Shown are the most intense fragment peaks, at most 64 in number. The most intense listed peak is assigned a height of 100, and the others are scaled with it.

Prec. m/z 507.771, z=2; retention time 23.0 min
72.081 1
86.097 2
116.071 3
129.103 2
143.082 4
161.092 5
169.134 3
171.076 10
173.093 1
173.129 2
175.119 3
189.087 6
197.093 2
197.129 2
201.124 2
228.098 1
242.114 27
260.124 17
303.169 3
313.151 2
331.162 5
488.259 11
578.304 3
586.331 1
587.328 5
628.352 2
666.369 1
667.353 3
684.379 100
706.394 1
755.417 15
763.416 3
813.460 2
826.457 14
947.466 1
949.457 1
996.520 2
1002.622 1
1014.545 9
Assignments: 175.119 is y1+; 488.259 is y5+; 587.328 is y6+; 684.379 is y7+; 755.417 is y8+; 826.457 is y9+; 189.087 is b2+; 260.124 is b3+; 331.162 is b4+; 667.353 is y7-NH3+; 171.076 is b2-H2O+; 242.114 is b3-H2O+; 313.151 is b4-H2O+; 161.092 is a2+; 303.169 is a4+; 143.082 is internal AA; 169.134 is internal PV-CO; 173.093 is internal TA; 197.129 is internal PV; 72.081 is imm. V
Proposed sequence: STAAPVGQGAR
How sure: almost certain
Mods: none; Intensity explained: 85%; Cleavages seen: 6 of 10; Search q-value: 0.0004; Precursor neutral mass: 1013.527 Da

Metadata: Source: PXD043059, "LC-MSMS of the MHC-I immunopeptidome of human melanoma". Species sampled: Homo sapiens. The samples were not digested with a protease. The instrument was orbitrap.